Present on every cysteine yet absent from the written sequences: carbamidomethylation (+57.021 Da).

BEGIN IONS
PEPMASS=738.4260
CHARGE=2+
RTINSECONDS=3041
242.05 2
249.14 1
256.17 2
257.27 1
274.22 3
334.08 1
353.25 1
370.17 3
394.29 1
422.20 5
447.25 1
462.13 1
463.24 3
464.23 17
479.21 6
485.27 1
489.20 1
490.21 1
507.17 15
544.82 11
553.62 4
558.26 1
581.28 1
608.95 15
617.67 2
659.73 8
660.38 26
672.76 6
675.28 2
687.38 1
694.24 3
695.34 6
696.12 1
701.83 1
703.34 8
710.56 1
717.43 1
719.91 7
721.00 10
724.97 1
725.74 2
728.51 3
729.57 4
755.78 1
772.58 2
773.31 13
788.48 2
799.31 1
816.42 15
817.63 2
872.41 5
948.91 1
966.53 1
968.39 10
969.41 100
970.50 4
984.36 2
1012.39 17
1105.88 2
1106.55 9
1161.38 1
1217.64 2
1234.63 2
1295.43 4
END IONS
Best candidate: LQQHPVLPVPGER(+6)
Probability correct: 99%
PTMs: a heavy SILAC label on R13; Calculated monoisotopic mass: 1474.8352 Da; Mass error: +1.5 ppm; Backbone bonds with an ion: 8 of 12; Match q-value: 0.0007; Protein match: Methionine--tRNA ligase, cytoplasmic (Mars1, Q68FL6); Location: 254-266; Protein's organism: Mus musculus; Residues whose order the peaks leave open: L1-Q2, P8-V9, P10-E12
Marked peaks: 969.41: y9, 660.38: y6, 1012.39: b9, 464.23: y4, 608.95: y11-H2O^2, 816.42: b7, 507.17: b4, 773.31: y7, 544.82: y10-H2O^2, 1106.55: y10, 703.34: b6, 479.21: a4, 672.76: y12-H2O^2, 872.41: y8, 729.57: p-H2O^2, 1295.43: b12, 970.50: y9 M+1, 370.17: b3, 788.48: a7, 1217.64: y11-NH3, 1234.63: y11

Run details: Sample source (organism): Mus musculus. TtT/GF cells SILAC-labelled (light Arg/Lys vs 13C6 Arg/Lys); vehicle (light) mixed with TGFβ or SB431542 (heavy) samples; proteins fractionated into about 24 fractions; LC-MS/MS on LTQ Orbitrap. Experimental condition: strain: TtT/GF; material: cultured cells; silac mix: vehicle (light) and TGFβ (heavy); fraction: fraction 15. The enzyme used for digestion was trypsin. MS instrument: LTQ Orbitrap. The fragment scans are low resolution (about ±0.5 m/z).